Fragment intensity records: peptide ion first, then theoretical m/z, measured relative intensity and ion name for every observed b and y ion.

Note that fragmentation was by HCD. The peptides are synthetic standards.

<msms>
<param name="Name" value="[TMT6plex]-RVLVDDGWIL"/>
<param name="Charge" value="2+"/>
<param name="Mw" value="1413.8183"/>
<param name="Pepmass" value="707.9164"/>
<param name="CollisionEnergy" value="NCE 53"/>
<mz>132.102 245.186 386.271 406.763 464.277 485.340 492.787 598.424 697.492 812.519 927.546 984.568</mz>
<intensity>120 70 1000 590 440 200 70 290 170 520 530 120</intensity>
<label>"y1" "y2" "b1" "b5(2+)" "b6(2+)" "b2" "b7(2+)" "b3" "b4" "b5" "b6" "b7"</label>
</msms>

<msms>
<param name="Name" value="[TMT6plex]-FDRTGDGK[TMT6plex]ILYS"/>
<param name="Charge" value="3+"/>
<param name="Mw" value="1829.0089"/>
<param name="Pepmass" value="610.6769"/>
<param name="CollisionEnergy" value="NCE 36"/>
<mz>106.050 269.113 324.687 377.239 403.722 426.773 461.235 492.266 648.367 668.375 669.883 724.917 727.396 781.459 806.436 909.561 921.463 978.484 1081.609 1182.657</mz>
<intensity>20 160 70 40 20 30 1000 170 30 40 130 40 20 40 20 250 50 10 20 10</intensity>
<label>"y1" "y2" "b3(2+)" "b1" "b5(2+)" "y5(2+)" "b6(2+)" "b2" "b3" "b8(2+)" "y10(2+)" "b9(2+)" "y11(2+)" "b10(2+)" "b5" "y6" "b6" "b7" "y8" "y9"</label>
</msms>

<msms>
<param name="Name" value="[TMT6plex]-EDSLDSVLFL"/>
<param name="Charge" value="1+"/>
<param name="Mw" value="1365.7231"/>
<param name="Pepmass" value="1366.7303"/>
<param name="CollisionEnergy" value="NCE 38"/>
<mz>359.213 474.240 561.272 674.356 789.383 876.415 975.483 1088.567</mz>
<intensity>260 750 396 177 1000 583 188 52</intensity>
<label>"b1" "b2" "b3" "b4" "b5" "b6" "b7" "b8"</label>
</msms>

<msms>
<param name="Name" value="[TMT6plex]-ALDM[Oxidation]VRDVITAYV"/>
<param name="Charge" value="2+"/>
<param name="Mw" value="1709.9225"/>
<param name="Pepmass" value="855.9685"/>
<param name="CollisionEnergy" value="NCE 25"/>
<mz>281.150 301.207 414.291 453.234 523.779 529.318 573.313 629.855 680.379 715.897 797.429 1182.619 1258.703 1297.646</mz>
<intensity>133 67 33 33 133 300 33 100 200 700 1000 133 33 33</intensity>
<label>"y2" "b1" "b2" "y4" "b7(2+)" "b3" "b8(2+)" "b9(2+)" "b10(2+)" "b11(2+)" "b12(2+)" "y10" "b9" "y11"</label>
</msms>

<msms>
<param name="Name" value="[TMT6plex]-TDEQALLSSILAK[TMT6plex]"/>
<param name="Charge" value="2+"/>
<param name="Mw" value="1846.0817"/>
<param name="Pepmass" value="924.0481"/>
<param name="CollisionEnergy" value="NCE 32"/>
<mz>331.218 376.276 446.245 447.313 560.397 575.287 673.481 703.346 760.513 774.383 847.545 887.467 960.629 1000.551 1073.713 1087.583 1144.750 1174.615 1272.809 1287.699 1400.783 1401.851 1471.821 1516.878</mz>
<intensity>240 900 840 760 660 480 210 510 400 780 930 1000 690 780 410 340 350 240 260 260 350 500 230 150</intensity>
<label>"b1" "y1" "b2" "y2" "y3" "b3" "y4" "b4" "y5" "b5" "y6" "b6" "y7" "b7" "y8" "b8" "y9" "b9" "y10" "b10" "b11" "y11" "b12" "y12"</label>
</msms>

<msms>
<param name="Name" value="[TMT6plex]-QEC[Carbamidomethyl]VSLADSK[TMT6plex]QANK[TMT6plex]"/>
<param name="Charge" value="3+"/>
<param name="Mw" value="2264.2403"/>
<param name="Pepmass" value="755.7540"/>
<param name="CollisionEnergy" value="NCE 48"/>
<mz>358.229 376.276 487.271 490.319 561.356 567.356 647.302 660.388 689.414 746.370 833.402 946.487 1132.551</mz>
<intensity>1000 560 800 320 380 150 770 60 190 340 530 100 170</intensity>
<label>"b1" "y1" "b2" "y2" "y3" "y6(2+)" "b3" "y8(2+)" "y4" "b4" "b5" "b6" "b8"</label>
</msms>

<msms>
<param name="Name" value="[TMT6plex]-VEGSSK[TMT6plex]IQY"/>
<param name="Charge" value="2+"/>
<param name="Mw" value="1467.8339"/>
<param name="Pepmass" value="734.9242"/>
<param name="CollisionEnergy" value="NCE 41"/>
<mz>310.140 329.239 458.281 515.303 523.816 580.358 602.335 644.387 689.367 780.482 867.514 954.546 1011.567 1140.610</mz>
<intensity>60 1000 970 390 870 320 480 260 550 200 270 140 340 510</intensity>
<label>"y2" "b1" "b2" "b3" "b6(2+)" "b7(2+)" "b4" "b8(2+)" "b5" "y4" "y5" "y6" "y7" "y8"</label>
</msms>

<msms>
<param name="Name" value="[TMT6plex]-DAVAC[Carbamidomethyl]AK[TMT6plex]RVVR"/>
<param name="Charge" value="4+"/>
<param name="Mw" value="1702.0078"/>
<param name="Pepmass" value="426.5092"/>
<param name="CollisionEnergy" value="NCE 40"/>
<mz>175.119 265.182 274.187 296.210 319.889 345.197 373.256 396.911 416.234 429.934 444.260 453.613 477.283 479.330 515.303 559.345 586.340 587.836 594.863 644.398 679.916 746.370 817.408</mz>
<intensity>570 20 90 20 20 560 120 40 1000 40 90 260 40 20 570 50 650 50 130 40 50 30 20</intensity>
<label>"y1" "y4(2+)" "y2" "y5(3+)" "y6(3+)" "b1" "y3" "y8(3+)" "b2" "y9(3+)" "b8(3+)" "y10(3+)" "b9(3+)" "y6(2+)" "b3" "y7(2+)" "b4" "b7(2+)" "y8(2+)" "y9(2+)" "y10(2+)" "b5" "b6"</label>
</msms>

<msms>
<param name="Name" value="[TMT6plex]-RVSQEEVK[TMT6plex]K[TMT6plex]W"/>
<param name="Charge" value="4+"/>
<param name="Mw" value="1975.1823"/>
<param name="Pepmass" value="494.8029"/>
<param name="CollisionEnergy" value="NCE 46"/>
<mz>193.639 205.097 350.719 415.240 460.310 479.761 485.340 509.844 529.296 562.355 572.372 574.366 638.887 700.430 707.925 829.473 958.516 1057.584</mz>
<intensity>360 100 120 500 150 560 120 200 170 1000 540 220 200 140 170 430 780 360</intensity>
<label>"b1(2+)" "y1" "b4(2+)" "b5(2+)" "y3(2+)" "b6(2+)" "b2" "y4(2+)" "b7(2+)" "y2" "b3" "y5(2+)" "y6(2+)" "b4" "b8(2+)" "b5" "b6" "b7"</label>
</msms>

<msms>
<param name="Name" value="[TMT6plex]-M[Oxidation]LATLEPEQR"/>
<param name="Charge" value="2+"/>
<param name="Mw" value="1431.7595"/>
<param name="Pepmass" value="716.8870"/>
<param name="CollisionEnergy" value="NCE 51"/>
<mz>175.119 303.178 377.206 432.220 490.290 529.273 561.327 658.315 662.374 771.400 872.447 943.484 1056.568</mz>
<intensity>1000 930 140 20 70 810 60 30 40 180 30 60 20</intensity>
<label>"y1" "y2" "b1" "y3" "b2" "y4" "b3" "y5" "b4" "y6" "y7" "y8" "y9"</label>
</msms>